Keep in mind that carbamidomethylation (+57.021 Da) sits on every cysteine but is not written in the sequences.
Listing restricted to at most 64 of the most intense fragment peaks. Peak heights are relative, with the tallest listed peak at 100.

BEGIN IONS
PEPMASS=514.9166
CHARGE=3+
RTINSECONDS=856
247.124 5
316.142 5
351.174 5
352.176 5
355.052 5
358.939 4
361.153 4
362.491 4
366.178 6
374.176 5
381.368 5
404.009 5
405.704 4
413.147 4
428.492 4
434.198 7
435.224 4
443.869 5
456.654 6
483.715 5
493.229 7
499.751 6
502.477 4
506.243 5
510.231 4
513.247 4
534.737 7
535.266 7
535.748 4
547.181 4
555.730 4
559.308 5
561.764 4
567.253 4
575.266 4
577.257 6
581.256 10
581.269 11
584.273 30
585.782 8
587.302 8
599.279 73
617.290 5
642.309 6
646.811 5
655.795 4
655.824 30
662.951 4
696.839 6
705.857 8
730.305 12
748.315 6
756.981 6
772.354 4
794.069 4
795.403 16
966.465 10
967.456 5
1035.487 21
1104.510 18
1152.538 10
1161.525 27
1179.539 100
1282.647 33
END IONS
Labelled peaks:
- 1179.539: b12-H2O
- 599.279: b12++
- 655.824: b13++
- 1035.487: b10-H2O
- 795.403: b7
- 966.465: b9
- 587.302: b5
- 696.839: b14-NH3++
- 559.308: a5
- 351.174: b3
- 646.811: b13-H2O++
- 561.764: b11-H2O++
Possible identities:
- VNHVHHAGNSSGIVD | moderate, 75%
Precursor neutral mass: 1541.728 Da

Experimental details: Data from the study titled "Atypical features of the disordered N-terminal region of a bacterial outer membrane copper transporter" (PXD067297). The sample analysed here came from Caulobacter vibrioides NA1000. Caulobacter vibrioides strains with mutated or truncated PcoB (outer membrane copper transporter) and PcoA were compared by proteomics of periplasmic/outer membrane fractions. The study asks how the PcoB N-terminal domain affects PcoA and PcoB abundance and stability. Recorded for this sample: strain: NA1000; medium: PYE. Proteins were cut into peptides with trypsin. The instrument was timsTOF Pro.